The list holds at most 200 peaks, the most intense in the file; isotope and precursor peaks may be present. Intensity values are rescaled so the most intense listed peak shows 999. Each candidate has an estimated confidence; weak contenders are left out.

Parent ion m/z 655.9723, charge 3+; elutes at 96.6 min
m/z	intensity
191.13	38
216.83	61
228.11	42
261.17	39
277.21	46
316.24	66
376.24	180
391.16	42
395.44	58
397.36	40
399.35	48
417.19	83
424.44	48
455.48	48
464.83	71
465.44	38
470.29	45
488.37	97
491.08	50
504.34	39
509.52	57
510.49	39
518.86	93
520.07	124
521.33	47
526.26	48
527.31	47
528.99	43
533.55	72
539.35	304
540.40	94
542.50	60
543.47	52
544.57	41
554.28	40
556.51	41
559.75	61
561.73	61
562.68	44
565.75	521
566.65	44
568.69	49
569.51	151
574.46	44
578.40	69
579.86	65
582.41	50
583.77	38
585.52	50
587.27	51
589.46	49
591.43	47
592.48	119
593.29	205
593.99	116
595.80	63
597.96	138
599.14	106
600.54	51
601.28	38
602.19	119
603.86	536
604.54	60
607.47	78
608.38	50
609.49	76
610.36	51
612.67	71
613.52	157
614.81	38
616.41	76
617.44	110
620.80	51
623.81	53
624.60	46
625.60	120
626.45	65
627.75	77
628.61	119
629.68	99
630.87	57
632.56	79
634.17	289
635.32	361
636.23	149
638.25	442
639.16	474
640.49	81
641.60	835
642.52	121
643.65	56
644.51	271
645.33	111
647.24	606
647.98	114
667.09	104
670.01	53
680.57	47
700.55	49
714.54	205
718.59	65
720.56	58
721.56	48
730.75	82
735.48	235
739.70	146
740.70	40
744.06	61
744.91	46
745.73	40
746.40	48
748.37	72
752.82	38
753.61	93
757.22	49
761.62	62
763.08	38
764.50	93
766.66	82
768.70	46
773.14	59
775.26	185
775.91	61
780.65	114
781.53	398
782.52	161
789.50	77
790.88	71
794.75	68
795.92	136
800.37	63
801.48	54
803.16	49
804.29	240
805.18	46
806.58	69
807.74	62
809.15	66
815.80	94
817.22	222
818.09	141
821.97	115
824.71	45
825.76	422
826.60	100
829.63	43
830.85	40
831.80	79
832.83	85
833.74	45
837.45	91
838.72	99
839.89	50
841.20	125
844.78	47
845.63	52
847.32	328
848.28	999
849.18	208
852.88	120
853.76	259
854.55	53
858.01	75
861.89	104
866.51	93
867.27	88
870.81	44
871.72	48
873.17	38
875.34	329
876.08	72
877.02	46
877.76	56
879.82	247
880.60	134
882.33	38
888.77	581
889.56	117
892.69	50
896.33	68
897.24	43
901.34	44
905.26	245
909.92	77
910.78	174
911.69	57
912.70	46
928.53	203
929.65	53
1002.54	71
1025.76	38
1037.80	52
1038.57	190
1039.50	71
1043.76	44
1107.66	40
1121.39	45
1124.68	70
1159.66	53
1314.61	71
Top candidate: no reliable match
Measured neutral mass: 1964.895 Da

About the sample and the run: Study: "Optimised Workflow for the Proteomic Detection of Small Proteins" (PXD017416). Taxonomy: Bacillus subtilis subsp. subtilis str. 168. Experimental condition: strain: 168 trp+; material: cells; extract: Lys-C digest; method: LTQ Orbitrap Elite, CID. Fragmentation type: CID. Fragment tolerance: 0.5 m/z.